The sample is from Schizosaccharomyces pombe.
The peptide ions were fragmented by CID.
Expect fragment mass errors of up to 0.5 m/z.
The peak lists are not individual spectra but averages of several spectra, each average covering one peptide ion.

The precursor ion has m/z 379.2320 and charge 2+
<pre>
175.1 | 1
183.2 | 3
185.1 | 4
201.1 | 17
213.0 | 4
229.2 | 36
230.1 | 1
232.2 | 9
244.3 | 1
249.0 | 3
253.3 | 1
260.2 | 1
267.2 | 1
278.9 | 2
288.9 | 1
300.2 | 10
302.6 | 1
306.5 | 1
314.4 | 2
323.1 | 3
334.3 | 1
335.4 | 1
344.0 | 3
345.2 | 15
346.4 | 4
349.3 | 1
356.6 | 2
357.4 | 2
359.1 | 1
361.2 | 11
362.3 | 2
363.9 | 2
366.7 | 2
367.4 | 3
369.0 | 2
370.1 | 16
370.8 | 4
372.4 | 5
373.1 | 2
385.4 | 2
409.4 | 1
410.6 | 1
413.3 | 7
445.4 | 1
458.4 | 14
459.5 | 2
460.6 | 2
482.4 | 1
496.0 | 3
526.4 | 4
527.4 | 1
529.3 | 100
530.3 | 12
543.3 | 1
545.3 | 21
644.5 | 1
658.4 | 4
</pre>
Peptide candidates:
1. VEALIGR, 99%
PTMs: none; Intensity explained: 68%; Bond coverage: 5 of 6; Protein match: mRNA export factor elf1 (elf1, O14134); Location: 822-828; Protein's organism: Schizosaccharomyces pombe
Peak annotations:
<pre>
175.1 | 1 ?
183.2 | 3 ?
185.1 | 4 ?
201.1 | 17 a2
213.0 | 4 ?
229.2 | 36 b2
230.1 | 1 ?
232.2 | 9 y2
244.3 | 1 ?
249.0 | 3 ?
253.3 | 1 ?
260.2 | 1 ?
267.2 | 1 ?
278.9 | 2 ?
288.9 | 1 ?
300.2 | 10 b3
302.6 | 1 ?
306.5 | 1 ?
314.4 | 2 ?
323.1 | 3 ?
334.3 | 1 ?
335.4 | 1 ?
344.0 | 3 ?
345.2 | 15 y3
346.4 | 4 ?
349.3 | 1 ?
356.6 | 2 ?
357.4 | 2 ?
359.1 | 1 ?
361.2 | 11 ?
362.3 | 2 ?
363.9 | 2 ?
366.7 | 2 ?
367.4 | 3 ?
369.0 | 2 ?
370.1 | 16 precursor-H2O²⁺
370.8 | 4 ?
372.4 | 5 ?
373.1 | 2 ?
385.4 | 2 ?
409.4 | 1 ?
410.6 | 1 ?
413.3 | 7 b4
445.4 | 1 ?
458.4 | 14 y4
459.5 | 2 y4+i
460.6 | 2 ?
482.4 | 1 ?
496.0 | 3 ?
526.4 | 4 b5
527.4 | 1 b5+i
529.3 | 100 y5
530.3 | 12 y5+i
543.3 | 1 ?
545.3 | 21 ?
644.5 | 1 ?
658.4 | 4 y6
</pre>